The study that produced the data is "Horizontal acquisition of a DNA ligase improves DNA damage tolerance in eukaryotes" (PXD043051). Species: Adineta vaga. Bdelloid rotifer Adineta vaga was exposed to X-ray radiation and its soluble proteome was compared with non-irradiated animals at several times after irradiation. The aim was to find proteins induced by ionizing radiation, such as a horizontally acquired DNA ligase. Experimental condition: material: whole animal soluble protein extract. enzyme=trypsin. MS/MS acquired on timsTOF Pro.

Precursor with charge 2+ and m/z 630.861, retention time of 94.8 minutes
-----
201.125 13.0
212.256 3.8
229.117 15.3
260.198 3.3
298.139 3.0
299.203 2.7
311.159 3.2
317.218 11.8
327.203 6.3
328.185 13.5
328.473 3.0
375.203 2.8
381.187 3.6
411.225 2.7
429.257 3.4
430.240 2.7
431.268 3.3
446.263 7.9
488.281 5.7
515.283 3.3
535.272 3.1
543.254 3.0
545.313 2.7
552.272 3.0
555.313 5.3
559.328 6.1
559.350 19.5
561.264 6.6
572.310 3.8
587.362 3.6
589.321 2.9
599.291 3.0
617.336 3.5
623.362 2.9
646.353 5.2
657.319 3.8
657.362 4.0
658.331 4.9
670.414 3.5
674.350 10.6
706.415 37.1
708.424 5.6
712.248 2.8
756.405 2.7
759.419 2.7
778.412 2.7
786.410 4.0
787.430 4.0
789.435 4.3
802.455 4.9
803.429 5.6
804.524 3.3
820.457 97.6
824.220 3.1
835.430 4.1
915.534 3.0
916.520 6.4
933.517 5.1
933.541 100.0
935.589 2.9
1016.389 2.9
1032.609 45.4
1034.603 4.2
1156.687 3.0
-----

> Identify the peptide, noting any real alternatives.
DLVINFLEGLK (0.99)

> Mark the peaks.
201.125 (a2+) | 229.117 (b2+) | 260.198 (y2+) | 317.218 (y3+) | 327.203 (VIN internal) | 328.185 (b3+) | 375.203 (INF internal) | 446.263 (y4+) | 555.313 (b5+) | 559.350 (y5+) | 706.415 (y6+) | 802.455 (y7-H2O+) | 803.429 (y7-NH3+) | 820.457 (y7+) | 915.534 (y8-H2O+) | 916.520 (y8-NH3+) | 933.541 (y8+) | 1032.609 (y9+)

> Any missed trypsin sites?
The peptide contains none.

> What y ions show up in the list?
y2, y3, y4, y5, y6, y7, y8 and y9.

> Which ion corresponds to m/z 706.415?
Assignment for m/z 706.415: y6+, i.e. the last 6 residues (FLEGLK), charge 1+.